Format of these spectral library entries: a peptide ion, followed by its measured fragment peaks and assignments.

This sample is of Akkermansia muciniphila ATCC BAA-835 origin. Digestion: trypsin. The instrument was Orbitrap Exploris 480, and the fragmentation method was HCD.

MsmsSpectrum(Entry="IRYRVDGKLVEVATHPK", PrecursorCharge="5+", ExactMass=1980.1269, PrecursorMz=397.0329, data=[(102.055, 0.05, "imm. E"), (110.071, 0.22, "imm. H"), (115.086, 0.05), (129.102, 0.22, "y1-H2O"), (147.113, 0.08, "y1"), (173.056, 0.10), (175.119, 0.04), (183.113, 0.04), (185.164, 0.04), (199.144, 0.06), (201.124, 0.10), (211.144, 0.07), (226.119, 0.06), (229.120, 0.06), (244.130, 0.09), (244.166, 0.16, "y2"), (247.645, 0.04), (260.660, 0.04), (261.162, 0.14), (272.124, 0.08, "internal VDG"), (310.179, 0.12), (315.701, 0.05), (358.557, 0.13), (361.886, 0.05), (367.889, 0.08, "b9^3+"), (374.207, 0.05), (381.226, 0.06, "y3"), (382.207, 0.09, "y7-H2O^2+"), (391.580, 0.21), (392.255, 0.04), (393.431, 0.05, "precursor-H2O^5+"), (393.630, 0.06, "precursor-NH3^5+"), (393.832, 0.05, "precursor-NH3^5+ M+1"), (400.911, 0.06, "b10^3+"), (402.229, 0.19, "b6^2+"), (423.260, 0.04), (424.263, 0.04), (425.262, 0.05), (428.251, 0.06), (430.741, 0.05, "b7^2+"), (434.594, 0.04), (439.253, 0.05), (448.255, 0.07), (467.617, 0.05), (467.950, 0.05), (479.288, 0.06), (481.799, 0.06), (482.273, 0.07, "y4"), (494.787, 0.33, "b8^2+"), (520.313, 0.46), (521.316, 1.00), (531.328, 0.05), (537.332, 0.08), (542.326, 0.04, "b9-H2O^2+"), (543.312, 0.04), (550.304, 0.04), (551.328, 0.07, "b9^2+"), (553.308, 0.15, "y5"), (594.346, 0.05), (620.385, 0.05), (646.369, 0.06), (652.381, 0.07, "y6"), (665.385, 0.08, "b11^2+"), (745.439, 0.07)])
Confidence in the match: 0.99